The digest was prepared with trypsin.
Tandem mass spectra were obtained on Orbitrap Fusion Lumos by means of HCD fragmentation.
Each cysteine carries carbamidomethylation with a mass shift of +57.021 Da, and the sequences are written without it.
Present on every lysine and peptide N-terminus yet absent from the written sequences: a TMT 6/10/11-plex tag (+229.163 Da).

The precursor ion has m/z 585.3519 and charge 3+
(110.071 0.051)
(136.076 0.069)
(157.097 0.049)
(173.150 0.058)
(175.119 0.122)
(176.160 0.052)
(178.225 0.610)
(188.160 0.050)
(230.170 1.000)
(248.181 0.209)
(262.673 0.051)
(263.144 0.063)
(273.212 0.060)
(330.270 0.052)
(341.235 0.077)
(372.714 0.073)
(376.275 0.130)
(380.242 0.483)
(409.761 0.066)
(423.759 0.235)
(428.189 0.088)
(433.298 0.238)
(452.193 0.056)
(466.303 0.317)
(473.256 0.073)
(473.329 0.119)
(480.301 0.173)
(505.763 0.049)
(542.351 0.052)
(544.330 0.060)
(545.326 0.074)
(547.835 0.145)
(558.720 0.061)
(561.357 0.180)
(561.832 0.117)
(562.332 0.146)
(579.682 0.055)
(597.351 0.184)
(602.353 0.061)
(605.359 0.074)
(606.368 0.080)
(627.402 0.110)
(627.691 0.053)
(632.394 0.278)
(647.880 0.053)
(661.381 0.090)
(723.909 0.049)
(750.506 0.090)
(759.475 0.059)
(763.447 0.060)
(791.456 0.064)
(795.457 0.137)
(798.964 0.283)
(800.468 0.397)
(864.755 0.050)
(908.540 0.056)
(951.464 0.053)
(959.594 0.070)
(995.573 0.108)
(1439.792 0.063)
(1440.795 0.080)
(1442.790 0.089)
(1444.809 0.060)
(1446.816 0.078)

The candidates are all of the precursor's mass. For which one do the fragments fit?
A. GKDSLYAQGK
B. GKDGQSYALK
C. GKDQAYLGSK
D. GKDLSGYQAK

Choice A, GKDSLYAQGK. Matched b and y ions by option: 15 for A, 4 for B, 4 for C and 7 for D.

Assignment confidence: very high
Peaks accounted for: 376.275 -> y1; 433.298 -> y2; 561.357 -> y3; 632.394 -> y4; 795.457 -> y5; 908.540 -> y6; 995.573 -> y7; 759.475 -> b3; 380.242 -> b3(2+); 423.759 -> b4(2+); 959.594 -> b5; 480.301 -> b5(2+); 561.832 -> b6(2+); 597.351 -> b7(2+); 661.381 -> b8(2+); 544.330 -> y3-NH3; 579.682 -> prec-NH3(3+); 136.076 -> immonium Y; 230.170 -> intact tag; 562.332 -> b6(2+) 13C